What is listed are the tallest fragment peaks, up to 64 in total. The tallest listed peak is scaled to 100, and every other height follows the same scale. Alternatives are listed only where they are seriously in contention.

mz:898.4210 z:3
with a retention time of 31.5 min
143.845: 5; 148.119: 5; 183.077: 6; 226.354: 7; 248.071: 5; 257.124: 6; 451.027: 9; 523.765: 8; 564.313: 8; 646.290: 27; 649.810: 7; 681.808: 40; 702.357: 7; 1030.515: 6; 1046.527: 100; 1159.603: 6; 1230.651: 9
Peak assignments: y8+ at 1046.53, y8++ at 523.77
Suggested sequence: [Gln->pyro-Glu]-QWLIEQIDSSM[Oxidation]YPGLIWENDEK
Certainty: 55%
Measured neutral mass: 2692.241 Da

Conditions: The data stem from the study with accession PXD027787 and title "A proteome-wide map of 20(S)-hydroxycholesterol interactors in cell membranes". The biological source of the sample is Mus musculus. Conditions of this sample: strain: NIH3T3; material: cell lysate; extract: biotinylated 20(S)-hydroxycholesterol probe pulldown. Cleaved with trypsin. Acquired with HCD fragmentation.